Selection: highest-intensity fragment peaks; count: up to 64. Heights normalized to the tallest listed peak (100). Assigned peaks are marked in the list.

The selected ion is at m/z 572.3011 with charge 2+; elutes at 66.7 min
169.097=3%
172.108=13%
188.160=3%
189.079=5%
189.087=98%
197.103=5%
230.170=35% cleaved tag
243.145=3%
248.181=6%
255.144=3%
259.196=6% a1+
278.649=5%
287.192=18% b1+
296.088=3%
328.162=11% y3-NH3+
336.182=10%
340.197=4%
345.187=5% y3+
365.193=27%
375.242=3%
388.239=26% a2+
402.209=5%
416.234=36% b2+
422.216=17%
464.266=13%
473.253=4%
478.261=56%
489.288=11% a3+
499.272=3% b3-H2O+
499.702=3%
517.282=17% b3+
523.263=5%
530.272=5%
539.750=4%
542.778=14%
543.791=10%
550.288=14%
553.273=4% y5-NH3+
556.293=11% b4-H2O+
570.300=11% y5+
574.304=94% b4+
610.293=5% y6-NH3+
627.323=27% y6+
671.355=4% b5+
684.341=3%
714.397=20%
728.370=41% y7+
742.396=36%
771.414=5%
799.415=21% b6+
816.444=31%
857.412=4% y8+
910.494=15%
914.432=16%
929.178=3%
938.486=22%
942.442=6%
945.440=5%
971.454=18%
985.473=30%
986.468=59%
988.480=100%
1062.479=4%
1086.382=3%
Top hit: [+229.1629]-GETGPQGP[+15.9949]R
Reliability: toss-up
Other contenders: none found
Measured neutral mass: 1142.588 Da

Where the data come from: Sample: Homo sapiens. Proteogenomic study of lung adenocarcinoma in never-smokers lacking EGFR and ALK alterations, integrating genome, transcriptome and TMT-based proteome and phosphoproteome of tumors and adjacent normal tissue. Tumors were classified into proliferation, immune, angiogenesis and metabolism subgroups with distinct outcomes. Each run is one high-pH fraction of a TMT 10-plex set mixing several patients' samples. Conditions of this sample: material: lung tissue; clinical group: never-smoker lung adenocarcinoma without EGFR or ALK alteration; extract: tryptic peptides, high-pH reversed-phase fraction, global proteome; fraction: 10. The digestion used trypsin. Which instrument and fragmentation? Q Exactive and HCD.